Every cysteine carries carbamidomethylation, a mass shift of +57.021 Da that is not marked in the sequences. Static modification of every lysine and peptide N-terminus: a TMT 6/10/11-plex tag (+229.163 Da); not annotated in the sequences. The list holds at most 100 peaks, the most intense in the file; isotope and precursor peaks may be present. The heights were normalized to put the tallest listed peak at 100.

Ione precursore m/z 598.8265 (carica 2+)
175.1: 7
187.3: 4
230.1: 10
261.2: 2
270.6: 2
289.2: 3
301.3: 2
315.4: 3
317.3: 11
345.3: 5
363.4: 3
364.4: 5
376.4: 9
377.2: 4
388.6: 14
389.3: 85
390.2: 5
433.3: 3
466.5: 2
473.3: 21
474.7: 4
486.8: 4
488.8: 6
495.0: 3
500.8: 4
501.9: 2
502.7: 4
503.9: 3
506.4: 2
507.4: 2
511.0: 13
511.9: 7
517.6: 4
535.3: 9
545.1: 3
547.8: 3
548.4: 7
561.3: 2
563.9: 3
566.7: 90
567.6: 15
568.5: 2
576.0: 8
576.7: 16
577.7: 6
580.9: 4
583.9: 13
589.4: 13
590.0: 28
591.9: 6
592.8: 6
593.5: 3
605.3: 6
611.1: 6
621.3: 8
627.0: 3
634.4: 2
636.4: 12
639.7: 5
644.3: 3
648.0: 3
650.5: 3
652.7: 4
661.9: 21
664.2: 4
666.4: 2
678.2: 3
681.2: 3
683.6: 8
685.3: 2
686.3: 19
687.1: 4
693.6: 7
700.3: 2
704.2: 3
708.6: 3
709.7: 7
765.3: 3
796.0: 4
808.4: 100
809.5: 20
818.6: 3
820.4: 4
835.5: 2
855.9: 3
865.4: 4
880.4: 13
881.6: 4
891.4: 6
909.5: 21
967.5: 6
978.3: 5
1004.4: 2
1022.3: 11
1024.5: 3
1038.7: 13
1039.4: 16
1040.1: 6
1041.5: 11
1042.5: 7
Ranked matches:
  SAFTGDTLR (near certain)
PTMs: only the fixed ones; Explained intensity: 36%; From protein: E3 ubiquitin-protein ligase RNF213 (Rnf213, E9Q555); Residues: 2198-2206; Organism: Mus musculus; Observed mass: 1195.638 Da
Identified fragments: y1 (175.1), a1 (289.2), b1 (317.3), y3 (389.3), y3+i (390.2), b3 (535.3), y5 (561.3), prec-H2O^2 (590.0), b4 (636.4), b6 (808.4), y7 (809.5), y8 (880.4), y8+i (881.6), b7-H2O (891.4), b7 (909.5)

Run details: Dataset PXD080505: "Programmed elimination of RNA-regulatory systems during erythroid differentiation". The study covers Homo sapiens and Mus musculus. Experimental condition: material: sorted blood reticulocytes; method: TMT multiplexed, SPS-MS3 with FAIMS; fraction: BPRP fraction 03. Digest: trypsin. Dissociation method: CID. MS2 resolution: low (0.5 m/z tolerance).